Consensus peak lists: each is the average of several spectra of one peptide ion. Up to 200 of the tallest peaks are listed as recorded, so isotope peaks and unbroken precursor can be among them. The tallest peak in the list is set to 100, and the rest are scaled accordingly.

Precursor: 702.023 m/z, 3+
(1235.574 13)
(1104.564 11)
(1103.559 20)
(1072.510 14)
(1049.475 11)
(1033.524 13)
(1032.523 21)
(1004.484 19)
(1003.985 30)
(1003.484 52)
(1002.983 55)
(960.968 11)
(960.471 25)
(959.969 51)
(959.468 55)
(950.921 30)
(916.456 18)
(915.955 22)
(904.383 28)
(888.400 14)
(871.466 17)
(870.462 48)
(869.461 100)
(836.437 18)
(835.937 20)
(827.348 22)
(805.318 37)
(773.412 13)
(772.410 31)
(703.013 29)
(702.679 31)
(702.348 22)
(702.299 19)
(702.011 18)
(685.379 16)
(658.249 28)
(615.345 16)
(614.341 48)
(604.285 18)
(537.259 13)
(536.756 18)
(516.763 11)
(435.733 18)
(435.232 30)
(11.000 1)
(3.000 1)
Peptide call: VSSC[Carbamidomethyl]GLFHIAYPSAPEQLK - confident
Molecular formula: C95H146N24O28S
Calculated mass: 2103.0459 Da
Explained intensity: 83%
Order taken from the database: G5-H8, P15-K19
Ion assignments:
y5 614.341
y6 685.379
y7 772.410
y8 869.461
y8(2+) 435.232
y9 1032.523
y9(2+) 516.763
y10 1103.559
y15(2+) 835.937
y16(2+) 915.955
y17(2+) 959.468
y18(2+) 1002.983
b8 888.400
b10 1072.510
b10(2+) 536.756
b11 1235.574
precursor(3+) 702.011
y8(2+) M+1 435.733
b10(2+) M+1 537.259
y5 M+1 615.345
precursor(3+) M+1 702.348
precursor(3+) M+2 702.679
precursor(3+) M+3 703.013
y7 M+1 773.412
y15(2+) M+1 836.437
y8 M+1 870.462
y8 M+2 871.466
y16(2+) M+1 916.456
y17(2+) M+1 959.969
y17(2+) M+2 960.471
y17(2+) M+3 960.968
y18(2+) M+1 1003.484
y18(2+) M+2 1003.985
y18(2+) M+3 1004.484
y9 M+1 1033.524
y10 M+1 1104.564

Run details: The sample material stems from Zea mays. Fragmentation method: CID.